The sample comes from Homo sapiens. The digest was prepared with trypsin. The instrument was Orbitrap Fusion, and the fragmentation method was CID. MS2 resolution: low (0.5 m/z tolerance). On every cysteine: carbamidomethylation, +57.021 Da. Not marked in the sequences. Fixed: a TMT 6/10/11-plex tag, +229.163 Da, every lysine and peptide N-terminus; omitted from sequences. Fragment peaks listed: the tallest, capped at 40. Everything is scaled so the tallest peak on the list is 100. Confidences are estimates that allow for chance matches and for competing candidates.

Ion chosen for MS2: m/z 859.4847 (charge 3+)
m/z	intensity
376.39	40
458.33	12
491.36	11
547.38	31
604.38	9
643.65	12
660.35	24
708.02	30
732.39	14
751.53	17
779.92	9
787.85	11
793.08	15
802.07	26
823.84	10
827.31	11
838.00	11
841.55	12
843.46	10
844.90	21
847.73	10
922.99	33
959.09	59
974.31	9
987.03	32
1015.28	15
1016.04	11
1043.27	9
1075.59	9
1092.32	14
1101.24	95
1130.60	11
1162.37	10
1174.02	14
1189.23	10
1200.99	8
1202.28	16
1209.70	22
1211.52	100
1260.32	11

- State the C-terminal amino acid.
  K, that is, lysine.

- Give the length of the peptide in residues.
  17 amino acid residues.

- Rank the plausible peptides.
  STELPGKNESTIEQIDK
How sure: 0.99

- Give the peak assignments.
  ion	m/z
y1	376.39
y2	491.36
y3	604.38
y4	732.39
y7	1075.59
y13 2+	959.09
y16 2+	1130.60
b3	547.38
b4	660.35
b8 2+	643.65
b9 2+	708.02
b10 2+	751.53
b11 2+	802.07
b13 2+	922.99
b14 2+	987.03
b16 2+	1101.24
y5-H2O	843.46
b11-H2O 2+	793.08
b16-H2O 2+	1092.32

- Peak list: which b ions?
  b3, b4, b8, b9, b10, b11, b13, b14 and b16.